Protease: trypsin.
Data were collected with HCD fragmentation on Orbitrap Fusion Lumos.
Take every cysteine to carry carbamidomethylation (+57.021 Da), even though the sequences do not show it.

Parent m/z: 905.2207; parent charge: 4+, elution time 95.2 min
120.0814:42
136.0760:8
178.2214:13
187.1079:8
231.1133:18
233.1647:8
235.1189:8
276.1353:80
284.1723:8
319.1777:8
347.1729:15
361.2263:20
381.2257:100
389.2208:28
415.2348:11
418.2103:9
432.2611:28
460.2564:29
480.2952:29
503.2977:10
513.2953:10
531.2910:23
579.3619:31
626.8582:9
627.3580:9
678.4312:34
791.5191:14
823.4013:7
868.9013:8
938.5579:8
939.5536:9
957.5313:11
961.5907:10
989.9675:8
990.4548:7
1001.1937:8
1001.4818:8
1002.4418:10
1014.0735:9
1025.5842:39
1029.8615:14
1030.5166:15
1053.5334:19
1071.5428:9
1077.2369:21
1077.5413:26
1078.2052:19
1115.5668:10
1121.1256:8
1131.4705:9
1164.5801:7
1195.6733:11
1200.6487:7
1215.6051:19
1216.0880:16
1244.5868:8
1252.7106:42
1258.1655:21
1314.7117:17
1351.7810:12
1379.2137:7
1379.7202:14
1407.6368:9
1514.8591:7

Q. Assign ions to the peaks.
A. [(381.2257, "y3"), (276.1353, "b3"), (120.0814, "Imm-F"), (1252.7106, "y12"), (1025.5842, "y9"), (678.4312, "y6"), (579.3619, "y5"), (480.2952, "y4"), (460.2564, "b5"), (389.2208, "b4"), (432.2611, "a5"), (531.2910, "b6"), (1258.1655, "y22 2+"), (361.2263, "a4"), (1053.5334, "y28 3+"), (1314.7117, "y23 2+"), (1029.8615, "y27 3+"), (791.5191, "y7"), (1379.7202, "y24 2+ M+1"), (1351.7810, "y13"), (1195.6733, "y11"), (503.2977, "a6"), (961.5907, "y9-CH4SO"), (513.2953, "y9 2+"), (627.3580, "y12 2+ M+1"), (626.8582, "y12 2+"), (939.5536, "y8 M+1"), (235.1189, "PH internal"), (938.5579, "y8"), (284.1723, "y2"), (136.0760, "Imm-Y"), (1200.6487, "y21 2+"), (990.4548, "b10"), (1514.8591, "y14"), (1379.2137, "y24 2+")]

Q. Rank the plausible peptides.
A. GAFLAASDQELDCDVLRLEYVGGISM(ox)LVVVPHK
Confidence: 99%